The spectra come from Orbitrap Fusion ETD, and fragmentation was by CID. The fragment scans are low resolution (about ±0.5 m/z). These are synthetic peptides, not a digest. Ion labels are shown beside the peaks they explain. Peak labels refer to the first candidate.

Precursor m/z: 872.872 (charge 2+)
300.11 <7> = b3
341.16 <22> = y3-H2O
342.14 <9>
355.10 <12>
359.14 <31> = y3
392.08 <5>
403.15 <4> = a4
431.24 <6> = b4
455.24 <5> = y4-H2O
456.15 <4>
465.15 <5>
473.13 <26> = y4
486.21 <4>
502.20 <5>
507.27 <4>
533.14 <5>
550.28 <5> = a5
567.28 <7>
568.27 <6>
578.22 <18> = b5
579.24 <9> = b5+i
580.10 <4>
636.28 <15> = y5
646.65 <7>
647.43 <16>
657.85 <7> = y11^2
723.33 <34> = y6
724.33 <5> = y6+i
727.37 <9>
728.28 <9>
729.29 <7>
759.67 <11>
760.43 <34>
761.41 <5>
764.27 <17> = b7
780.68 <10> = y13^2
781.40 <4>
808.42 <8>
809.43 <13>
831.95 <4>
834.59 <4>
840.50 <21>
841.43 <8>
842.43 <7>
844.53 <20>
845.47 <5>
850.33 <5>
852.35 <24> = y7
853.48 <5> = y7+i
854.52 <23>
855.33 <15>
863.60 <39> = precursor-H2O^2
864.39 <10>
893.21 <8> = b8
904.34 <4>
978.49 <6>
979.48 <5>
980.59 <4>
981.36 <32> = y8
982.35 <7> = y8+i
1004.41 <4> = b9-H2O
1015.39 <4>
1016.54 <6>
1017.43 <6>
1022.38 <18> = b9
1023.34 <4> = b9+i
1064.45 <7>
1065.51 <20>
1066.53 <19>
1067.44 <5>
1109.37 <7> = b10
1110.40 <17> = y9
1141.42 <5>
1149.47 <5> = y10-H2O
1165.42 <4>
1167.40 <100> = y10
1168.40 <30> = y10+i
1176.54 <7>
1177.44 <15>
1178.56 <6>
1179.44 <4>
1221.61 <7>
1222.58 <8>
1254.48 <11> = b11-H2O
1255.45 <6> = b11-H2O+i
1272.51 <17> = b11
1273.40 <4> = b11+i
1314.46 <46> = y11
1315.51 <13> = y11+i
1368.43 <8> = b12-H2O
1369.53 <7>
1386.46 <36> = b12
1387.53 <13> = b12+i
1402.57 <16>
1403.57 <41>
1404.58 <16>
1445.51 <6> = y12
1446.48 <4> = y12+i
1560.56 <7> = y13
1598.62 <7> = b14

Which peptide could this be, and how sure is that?
1) LADMFGEEESYNPDK: 99%

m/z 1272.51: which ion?
m/z 1272.51 = b11; the first 11 residues (LADMFGEEESY), charge 1+.

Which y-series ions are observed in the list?
y3, y4, y5, y6, y7, y8, y9, y10, y11, y12 and y13.

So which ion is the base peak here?
The ion at m/z 1167.40 is y10, corresponding to the last 10 residues (GEEESYNPDK), charge 1+.

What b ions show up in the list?
b3, b4, b5, b7, b8, b9, b10, b11, b12 and b14.